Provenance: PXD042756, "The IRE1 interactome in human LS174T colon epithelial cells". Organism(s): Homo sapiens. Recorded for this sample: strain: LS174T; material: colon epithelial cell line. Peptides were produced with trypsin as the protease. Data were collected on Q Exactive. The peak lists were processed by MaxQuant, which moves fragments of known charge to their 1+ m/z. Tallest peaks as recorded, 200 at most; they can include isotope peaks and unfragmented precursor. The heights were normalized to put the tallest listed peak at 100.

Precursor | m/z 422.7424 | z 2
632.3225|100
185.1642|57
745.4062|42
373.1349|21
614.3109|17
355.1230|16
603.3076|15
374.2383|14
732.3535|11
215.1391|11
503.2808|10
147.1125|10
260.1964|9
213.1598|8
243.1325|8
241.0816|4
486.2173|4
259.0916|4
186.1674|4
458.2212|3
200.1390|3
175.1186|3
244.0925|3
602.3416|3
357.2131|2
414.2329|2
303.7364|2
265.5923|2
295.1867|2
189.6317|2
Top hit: VIEENIK (0.99)
Modifications: none
Elemental formula: C37H65N9O13
Precursor mass error: +0.1 ppm
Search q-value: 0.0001
Protein match: Acetyl-CoA carboxylase 1 (ACACA, Q13085)
Protein positions: 2287-2293
Protein's organism: Homo sapiens
Residues the ladder does not order: none
Peak labels:
m/z 147.11: y1
m/z 260.20: y2
m/z 374.24: y3
m/z 503.28: y4
m/z 632.32: y5
m/z 745.41: y6
m/z 213.16: b2
m/z 357.21: y3-NH3
m/z 614.31: y5-H2O
m/z 185.16: a2
m/z 215.14: IE-CO internal
m/z 241.08: EE-H2O internal
m/z 243.13: IE internal
m/z 244.09: EN internal
m/z 259.09: EE internal
m/z 355.12: EEN-H2O internal
m/z 373.13: EEN internal
m/z 486.22: IEEN internal
m/z 186.17: a2 iso1